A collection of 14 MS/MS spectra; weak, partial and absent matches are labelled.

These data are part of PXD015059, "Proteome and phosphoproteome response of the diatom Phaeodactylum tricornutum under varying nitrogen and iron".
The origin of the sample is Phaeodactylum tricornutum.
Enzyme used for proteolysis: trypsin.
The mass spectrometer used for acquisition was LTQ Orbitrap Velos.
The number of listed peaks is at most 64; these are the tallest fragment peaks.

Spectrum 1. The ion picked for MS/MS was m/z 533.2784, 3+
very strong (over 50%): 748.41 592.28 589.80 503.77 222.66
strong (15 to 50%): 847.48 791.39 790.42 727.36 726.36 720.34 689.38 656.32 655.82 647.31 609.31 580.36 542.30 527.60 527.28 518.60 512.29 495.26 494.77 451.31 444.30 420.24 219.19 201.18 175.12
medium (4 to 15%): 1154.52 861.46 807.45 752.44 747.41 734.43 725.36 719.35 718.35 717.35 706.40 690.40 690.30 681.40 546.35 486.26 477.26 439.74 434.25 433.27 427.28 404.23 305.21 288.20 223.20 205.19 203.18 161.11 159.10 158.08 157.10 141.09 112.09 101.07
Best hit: [iTRAQ8plex]-DGDQATFDRLR
Estimated probability: 99%
Other possibilities: -
Mass error: -1.8 ppm; Precursor neutral mass: 1596.813 Da
Assigned peaks: y1 at 175.12, y2 at 288.20, y3 at 444.30, y3++ at 222.66, y5 at 706.40, y6 at 807.45, y6++ at 404.23, y7++ at 439.74, y8++ at 503.77, y10++ at 589.80, b1 at 420.24, b2 at 477.26, b3 at 592.28, b4 at 720.34, b5 at 791.39, b8 at 1154.52, b9++ at 655.82, y3-NH3 at 427.28, y4-NH3 at 542.30, y5-NH3 at 689.38, y6-NH3 at 790.42, y7-NH3 at 861.46, y8-H2O++ at 494.77, y8-NH3++ at 495.26, b9-NH3++ at 647.31, precursor-H2O+++ at 527.28, precursor-NH3+++ at 527.60, immonium Q at 101.07, immonium R-NH3 at 112.09, whole tag at 305.21, b9++ isotope at 656.32

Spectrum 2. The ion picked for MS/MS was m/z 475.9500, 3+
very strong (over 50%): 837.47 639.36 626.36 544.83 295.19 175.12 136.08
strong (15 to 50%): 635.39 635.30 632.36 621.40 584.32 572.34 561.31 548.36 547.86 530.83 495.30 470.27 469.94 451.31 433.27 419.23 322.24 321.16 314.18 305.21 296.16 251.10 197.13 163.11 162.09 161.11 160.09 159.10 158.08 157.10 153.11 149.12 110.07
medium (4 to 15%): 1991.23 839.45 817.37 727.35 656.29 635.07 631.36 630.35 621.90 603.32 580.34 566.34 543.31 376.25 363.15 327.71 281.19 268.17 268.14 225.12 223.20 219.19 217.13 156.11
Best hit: [iTRAQ8plex]-QRPGVFVYR
Estimated probability: 90%
Other possibilities: -
Mass error: +6.1 ppm; Precursor neutral mass: 1424.828 Da
Assigned peaks: y1 at 175.12, y4 at 584.32, y7 at 837.47, y7++ at 419.23, b1 at 433.27, b2++ at 295.19, b6++ at 495.30, b7++ at 544.83, b8++ at 626.36, y2-NH3 at 321.16, b2-NH3 at 572.34, precursor-H2O+++ at 469.94, precursor-NH3+++ at 470.27, internal-GV at 157.10, immonium Y at 136.08, whole tag at 305.21

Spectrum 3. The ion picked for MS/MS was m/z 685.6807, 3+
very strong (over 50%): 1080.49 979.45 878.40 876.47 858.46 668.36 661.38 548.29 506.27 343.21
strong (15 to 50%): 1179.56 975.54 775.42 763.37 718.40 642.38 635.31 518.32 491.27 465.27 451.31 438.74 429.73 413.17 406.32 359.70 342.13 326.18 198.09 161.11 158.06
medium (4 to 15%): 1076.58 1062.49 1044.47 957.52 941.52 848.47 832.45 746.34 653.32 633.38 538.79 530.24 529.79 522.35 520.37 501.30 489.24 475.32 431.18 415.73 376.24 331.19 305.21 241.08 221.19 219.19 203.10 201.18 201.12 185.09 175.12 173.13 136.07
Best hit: [iTRAQ8plex]-ADGLGGTVTTDQEYPAR
Estimated probability: 99%
Other possibilities: -
Mass error: -1.0 ppm; Precursor neutral mass: 2054.020 Da
Assigned peaks: y1 at 175.12, y3 at 343.21, y4 at 506.27, y5 at 635.31, y6 at 763.37, y7 at 878.40, y8 at 979.45, y9 at 1080.49, y10 at 1179.56, b1 at 376.24, b2 at 491.27, b3 at 548.29, b4 at 661.38, b5 at 718.40, b6 at 775.42, b7 at 876.47, b8 at 975.54, b9 at 1076.58, y3-NH3 at 326.18, y4-NH3 at 489.24, y6-NH3 at 746.34, y9-H2O at 1062.49, b7-H2O at 858.46, b8-H2O at 957.52, a4 at 633.38, a7 at 848.47, internal-TV-CO at 173.13, internal-TT-H2O at 185.09, internal-TV at 201.12, internal-TT at 203.10, immonium Y at 136.07, whole tag at 305.21

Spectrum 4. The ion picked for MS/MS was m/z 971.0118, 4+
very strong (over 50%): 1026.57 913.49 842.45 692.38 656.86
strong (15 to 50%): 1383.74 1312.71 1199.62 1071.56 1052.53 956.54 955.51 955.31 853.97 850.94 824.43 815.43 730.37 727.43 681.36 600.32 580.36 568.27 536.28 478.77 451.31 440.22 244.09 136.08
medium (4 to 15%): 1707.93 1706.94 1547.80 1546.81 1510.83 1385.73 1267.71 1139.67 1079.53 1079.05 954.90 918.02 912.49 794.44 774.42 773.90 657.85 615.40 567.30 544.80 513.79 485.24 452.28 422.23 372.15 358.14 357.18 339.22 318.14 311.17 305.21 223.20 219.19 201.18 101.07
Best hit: [iTRAQ8plex]-FDYILDQLAYTAVDNGAPVNEQLIADFEK[iTRAQ8plex]
Estimated probability: 99%
Other possibilities: -
Mass error: +3.8 ppm; Precursor neutral mass: 3880.018 Da
Assigned peaks: y1 at 451.31, y2 at 580.36, y3 at 727.43, y4 at 842.45, y5 at 913.49, y6 at 1026.57, y6++ at 513.79, y7 at 1139.67, y8 at 1267.71, y10 at 1510.83, y12 at 1706.94, y12++ at 853.97, b1 at 452.28, b2 at 567.30, b3 at 730.37, b5 at 956.54, b6 at 1071.56, b7 at 1199.62, b8 at 1312.71, b9 at 1383.74, b10 at 1546.81, y4-H2O at 824.43, internal-DQ at 244.09, internal-PVN at 311.17, internal-LDQ at 357.18, internal-DNGA at 358.14, internal-NEQ at 372.15, internal-PVNE at 440.22, internal-NEQL at 485.24, internal-PVNEQ at 568.27, internal-PVNEQL at 681.36, immonium Q at 101.07, immonium Y at 136.08, y12 isotope at 1707.93

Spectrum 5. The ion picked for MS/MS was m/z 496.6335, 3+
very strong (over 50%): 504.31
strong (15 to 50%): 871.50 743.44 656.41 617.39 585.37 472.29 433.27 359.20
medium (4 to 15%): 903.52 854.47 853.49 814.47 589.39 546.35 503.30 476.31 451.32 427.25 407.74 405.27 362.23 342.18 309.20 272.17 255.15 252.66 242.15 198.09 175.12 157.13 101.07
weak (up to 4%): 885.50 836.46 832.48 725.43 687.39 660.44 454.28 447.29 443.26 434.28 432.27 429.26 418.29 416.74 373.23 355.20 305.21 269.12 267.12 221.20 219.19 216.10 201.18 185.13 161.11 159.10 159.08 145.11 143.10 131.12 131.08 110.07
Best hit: [iTRAQ8plex]-GAALQSAILSPR
Estimated probability: 99%
Other possibilities: -
Mass error: +0.8 ppm; Precursor neutral mass: 1486.879 Da
Assigned peaks: y1 at 175.12, y2 at 272.17, y3 at 359.20, y4 at 472.29, y5 at 585.37, y6 at 656.41, y7 at 743.44, y8 at 871.50, b1 at 362.23, b2 at 433.27, b3 at 504.31, b4 at 617.39, b6 at 832.48, b7 at 903.52, y2-NH3 at 255.15, y3-NH3 at 342.18, y4-H2O at 454.28, y7-H2O at 725.43, y8-H2O at 853.49, y8-NH3 at 854.47, y8-H2O++ at 427.25, b6-H2O at 814.47, b7-H2O at 885.50, a2 at 405.27, a3 at 476.31, a4 at 589.39, internal-SA-CO at 131.08, internal-AL-CO at 157.13, internal-SA at 159.08, internal-AL at 185.13, internal-QS-H2O at 198.09, internal-QS at 216.10, internal-LQ at 242.15, immonium Q at 101.07, whole tag at 305.21

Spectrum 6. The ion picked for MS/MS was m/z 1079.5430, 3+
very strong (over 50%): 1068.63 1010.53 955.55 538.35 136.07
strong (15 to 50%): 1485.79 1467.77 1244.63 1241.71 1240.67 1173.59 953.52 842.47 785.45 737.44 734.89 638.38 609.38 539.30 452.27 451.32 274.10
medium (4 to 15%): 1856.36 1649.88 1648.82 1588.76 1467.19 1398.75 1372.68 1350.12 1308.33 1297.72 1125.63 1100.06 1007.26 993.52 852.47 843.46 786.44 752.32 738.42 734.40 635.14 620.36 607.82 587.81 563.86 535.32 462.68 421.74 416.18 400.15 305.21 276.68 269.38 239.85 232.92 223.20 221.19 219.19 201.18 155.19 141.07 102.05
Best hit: [iTRAQ8plex]-FSVFGLIGDGTSYSEGAAYGTDQASK[iTRAQ8plex]
Estimated probability: 99%
Other possibilities: -
Mass error: -1.9 ppm; Precursor neutral mass: 3235.607 Da
Assigned peaks: y1 at 451.32, y2 at 538.35, y3 at 609.38, y4 at 737.44, y5 at 852.47, y6 at 953.52, y7 at 1010.53, y8 at 1173.59, y9 at 1244.63, y11 at 1372.68, y13 at 1588.76, b1 at 452.27, b2 at 539.30, b3 at 638.38, b4 at 785.45, b5 at 842.47, b6 at 955.55, b7 at 1068.63, b9 at 1240.67, b10 at 1297.72, b11 at 1398.75, b12 at 1485.79, b13 at 1648.82, y7-NH3 at 993.52, b3-H2O at 620.36, b12-H2O at 1467.77, internal-DGT at 274.10, internal-TDQA at 416.18, immonium Y at 136.07, whole tag at 305.21

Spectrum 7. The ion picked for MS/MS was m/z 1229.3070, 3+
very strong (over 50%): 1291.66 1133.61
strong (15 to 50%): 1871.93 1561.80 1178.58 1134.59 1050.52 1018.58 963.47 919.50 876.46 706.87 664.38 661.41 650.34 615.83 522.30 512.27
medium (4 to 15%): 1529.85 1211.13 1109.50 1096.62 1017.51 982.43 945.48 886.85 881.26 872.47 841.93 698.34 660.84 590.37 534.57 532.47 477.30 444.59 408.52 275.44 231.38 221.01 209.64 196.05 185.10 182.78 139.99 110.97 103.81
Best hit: [iTRAQ8plex]-TALASGNVDPSLVDAVYFGNVIQSSPDAAYLAR
Estimated probability: 90%
Other possibilities: -
Mass error: +1.3 ppm; Precursor neutral mass: 3684.899 Da
Assigned peaks: y4 at 522.30, y6 at 664.38, y8 at 876.46, y10 at 1050.52, y11 at 1178.58, y12 at 1291.66, y15 at 1561.80, y17 at 1871.93, b2 at 477.30, b3 at 590.37, b4 at 661.41, b7 at 919.50, b8 at 1018.58, b9 at 1133.61, b13 at 1529.85, y9-H2O at 945.48, internal-PSLVD at 512.27

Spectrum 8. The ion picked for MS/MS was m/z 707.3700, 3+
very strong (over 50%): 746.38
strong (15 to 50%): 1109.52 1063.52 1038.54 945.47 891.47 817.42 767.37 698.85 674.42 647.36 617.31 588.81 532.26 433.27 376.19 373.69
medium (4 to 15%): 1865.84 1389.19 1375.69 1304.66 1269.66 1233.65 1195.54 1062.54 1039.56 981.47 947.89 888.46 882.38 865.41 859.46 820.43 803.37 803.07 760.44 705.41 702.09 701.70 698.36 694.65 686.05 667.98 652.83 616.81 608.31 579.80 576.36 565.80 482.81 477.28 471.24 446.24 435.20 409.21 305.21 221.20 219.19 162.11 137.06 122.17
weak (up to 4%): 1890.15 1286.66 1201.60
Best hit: [iTRAQ8plex]-ATVEDANGLGAAPTTASGGR
Estimated probability: 99%
Other possibilities: -
Mass error: +3.3 ppm; Precursor neutral mass: 2119.088 Da
Assigned peaks: y4 at 376.19, y8 at 746.38, y8++ at 373.69, y9 at 817.42, y9++ at 409.21, y10 at 888.46, y11 at 945.47, b3 at 576.36, b4 at 705.41, b5 at 820.43, b6 at 891.47, b8 at 1062.54, b11-NH3 at 1286.66, precursor-NH3+++ at 701.70, whole tag at 305.21

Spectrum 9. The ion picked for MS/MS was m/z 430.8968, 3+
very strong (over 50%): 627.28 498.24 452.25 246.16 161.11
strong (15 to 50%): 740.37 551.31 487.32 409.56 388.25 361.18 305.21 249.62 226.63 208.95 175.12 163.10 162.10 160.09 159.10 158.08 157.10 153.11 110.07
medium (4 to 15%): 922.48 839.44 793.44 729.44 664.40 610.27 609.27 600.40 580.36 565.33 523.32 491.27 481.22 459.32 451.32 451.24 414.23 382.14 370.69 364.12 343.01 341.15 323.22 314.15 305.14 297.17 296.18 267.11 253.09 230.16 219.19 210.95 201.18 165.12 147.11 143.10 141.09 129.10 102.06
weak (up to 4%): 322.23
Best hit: [iTRAQ8plex]-M[Oxidation]VLEHDAR
Estimated probability: 99%
Other possibilities: -
Mass error: -1.5 ppm; Precursor neutral mass: 1289.669 Da
Assigned peaks: y1 at 175.12, y2 at 246.16, y3 at 361.18, y4 at 498.24, y4++ at 249.62, y5 at 627.28, y5++ at 314.15, y6 at 740.37, y6++ at 370.69, y7 at 839.44, b1 at 452.25, b2 at 551.31, b3 at 664.40, b4 at 793.44, y4-NH3 at 481.22, y5-H2O at 609.27, y5-H2O++ at 305.14, b2-CH4SO at 487.32, b3-CH4SO at 600.40, b4-CH4SO at 729.44, a2 at 523.32, precursor-CH4SO+++ at 409.56, internal-HD at 253.09, internal-EH at 267.11, internal-EHD-H2O at 364.12, internal-EHD at 382.14, immonium E at 102.06, immonium H at 110.07, whole tag at 305.21

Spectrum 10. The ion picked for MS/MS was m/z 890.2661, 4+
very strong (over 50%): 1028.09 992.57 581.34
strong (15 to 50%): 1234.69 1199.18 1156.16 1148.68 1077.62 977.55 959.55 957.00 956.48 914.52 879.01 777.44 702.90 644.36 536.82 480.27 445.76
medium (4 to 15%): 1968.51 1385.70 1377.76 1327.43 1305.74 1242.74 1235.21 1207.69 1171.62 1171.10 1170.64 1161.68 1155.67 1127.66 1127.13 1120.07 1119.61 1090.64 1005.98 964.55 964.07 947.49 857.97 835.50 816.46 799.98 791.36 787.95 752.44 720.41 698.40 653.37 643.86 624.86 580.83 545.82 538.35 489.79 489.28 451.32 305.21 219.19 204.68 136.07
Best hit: [iTRAQ8plex]-STNIGISLASGVVAGVASAIISHPADTLLSK[iTRAQ8plex]
Estimated probability: 99%
Other possibilities: -
Mass error: +1.8 ppm; Precursor neutral mass: 3557.035 Da
Assigned peaks: y1 at 451.32, y2 at 538.35, y8 at 1148.68, y12++ at 799.98, y13++ at 835.50, y14++ at 879.01, y15++ at 914.52, y16++ at 964.07, y17++ at 992.57, y18++ at 1028.09, y19++ at 1077.62, y21++ at 1155.67, y22++ at 1199.18, y23++ at 1234.69, b4 at 720.41, b5 at 777.44, b7 at 977.55, b8 at 1090.64, b9 at 1161.68, b11 at 1305.74, b7-H2O at 959.55, whole tag at 305.21

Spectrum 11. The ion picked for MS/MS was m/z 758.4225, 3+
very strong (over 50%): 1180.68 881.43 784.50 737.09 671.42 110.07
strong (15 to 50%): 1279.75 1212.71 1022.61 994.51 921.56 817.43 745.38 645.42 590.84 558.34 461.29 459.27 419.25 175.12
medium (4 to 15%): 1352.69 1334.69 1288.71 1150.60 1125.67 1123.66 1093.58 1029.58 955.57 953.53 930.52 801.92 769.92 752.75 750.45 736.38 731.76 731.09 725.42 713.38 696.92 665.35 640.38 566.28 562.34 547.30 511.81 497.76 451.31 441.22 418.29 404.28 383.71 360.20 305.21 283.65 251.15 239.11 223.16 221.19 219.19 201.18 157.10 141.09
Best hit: [iTRAQ8plex]-NM[Oxidation]VTDIVGTTHLVIVNAR
Estimated probability: 98%
Other possibilities: -
Mass error: -2.6 ppm; Precursor neutral mass: 2272.246 Da
Assigned peaks: y1 at 175.12, y3 at 360.20, y4 at 459.27, y6 at 671.42, y7 at 784.50, y8 at 921.56, y8++ at 461.29, y9 at 1022.61, y9++ at 511.81, y10 at 1123.66, y10++ at 562.34, y11 at 1180.68, y11++ at 590.84, y12 at 1279.75, y12++ at 640.38, y13++ at 696.92, b1 at 419.25, b2 at 566.28, b3 at 665.35, b5 at 881.43, b6 at 994.51, b7 at 1093.58, b8 at 1150.60, b10 at 1352.69, b11++ at 745.38, b12++ at 801.92, b5-CH4SO at 817.43, b6-CH4SO at 930.52, b7-CH4SO at 1029.58, b10-CH4SO at 1288.71, b10-H2O at 1334.69, b11-H2O++ at 736.38, precursor-CH4SO+++ at 737.09, precursor-NH3+++ at 752.75, internal-VG at 157.10, internal-HL-CO at 223.16, internal-TH at 239.11, internal-HL at 251.15, immonium H at 110.07, whole tag at 305.21

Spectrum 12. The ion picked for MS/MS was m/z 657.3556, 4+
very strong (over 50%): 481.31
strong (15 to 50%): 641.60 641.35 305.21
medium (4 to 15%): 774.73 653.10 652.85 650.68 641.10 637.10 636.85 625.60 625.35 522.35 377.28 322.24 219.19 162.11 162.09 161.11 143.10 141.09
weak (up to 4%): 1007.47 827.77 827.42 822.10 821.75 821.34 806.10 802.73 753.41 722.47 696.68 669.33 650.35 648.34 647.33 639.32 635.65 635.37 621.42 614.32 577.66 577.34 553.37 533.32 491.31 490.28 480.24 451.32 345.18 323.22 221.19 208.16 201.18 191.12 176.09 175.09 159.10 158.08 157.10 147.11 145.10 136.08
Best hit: [iTRAQ8plex]-LDM[Oxidation]SEYM[Oxidation]EK[iTRAQ8plex]HTVAK[iTRAQ8plex]
Estimated probability: 45%
Other possibilities: -
Precursor neutral mass: 2625.393 Da
Assigned peaks: y1 at 451.32, y2 at 522.35, y3 at 621.42, y4 at 722.47, y9+++ at 577.66, b2 at 533.32, b10+++ at 635.65, b11+++ at 669.33, precursor-CH4SO++++ at 641.35, precursor-H2O++++ at 652.85, precursor-NH3++++ at 653.10, immonium Y at 136.08, whole tag at 305.21, precursor-CH4SO++++ isotope at 641.60

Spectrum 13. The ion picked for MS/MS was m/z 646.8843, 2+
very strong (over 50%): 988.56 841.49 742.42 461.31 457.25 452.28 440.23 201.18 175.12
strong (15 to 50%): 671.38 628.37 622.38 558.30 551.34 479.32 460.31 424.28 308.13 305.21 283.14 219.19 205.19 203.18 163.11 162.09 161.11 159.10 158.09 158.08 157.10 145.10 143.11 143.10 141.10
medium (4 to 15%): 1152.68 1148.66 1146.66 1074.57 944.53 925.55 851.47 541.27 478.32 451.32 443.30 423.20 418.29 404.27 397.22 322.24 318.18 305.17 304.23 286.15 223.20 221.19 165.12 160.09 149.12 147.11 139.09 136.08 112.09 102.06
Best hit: [iTRAQ8plex]-FVALTPGQR
Estimated probability: 95%
Other possibilities: -
Mass error: -1.1 ppm; Precursor neutral mass: 1291.754 Da
Assigned peaks: y1 at 175.12, y4 at 457.25, y5 at 558.30, y6 at 671.38, y7 at 742.42, y8 at 841.49, b1 at 452.28, b2 at 551.34, b3 at 622.38, y4-NH3 at 440.23, y5-NH3 at 541.27, a1 at 424.28, internal-PGQ at 283.14, immonium R-NH3 at 112.09, whole tag at 305.21

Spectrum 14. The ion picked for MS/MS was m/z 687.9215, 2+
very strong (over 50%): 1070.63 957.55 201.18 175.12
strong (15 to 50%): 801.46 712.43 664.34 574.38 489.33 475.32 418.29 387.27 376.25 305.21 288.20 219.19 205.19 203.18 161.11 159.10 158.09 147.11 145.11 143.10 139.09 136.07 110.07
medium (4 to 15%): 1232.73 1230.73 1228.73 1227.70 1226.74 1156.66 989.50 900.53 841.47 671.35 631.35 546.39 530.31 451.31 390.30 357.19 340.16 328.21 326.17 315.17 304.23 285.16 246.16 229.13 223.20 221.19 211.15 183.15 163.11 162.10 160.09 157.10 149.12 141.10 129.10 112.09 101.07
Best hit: [iTRAQ8plex]-IGVLGTGVQAR
Estimated probability: 95%
Other possibilities: -
Mass error: -0.9 ppm; Precursor neutral mass: 1373.828 Da
Assigned peaks: y1 at 175.12, y2 at 246.16, y5 at 530.31, y6 at 631.35, y8 at 801.46, y9 at 900.53, y10 at 957.55, b1 at 418.29, b2 at 475.32, b3 at 574.38, y1-NH3 at 158.09, y2-NH3 at 229.13, y3-NH3 at 357.19, y7-NH3 at 671.35, a1 at 390.30, a3 at 546.39, internal-GVQ at 285.16, internal-GTGV at 315.17, immonium Q at 101.07, immonium R-NH3 at 112.09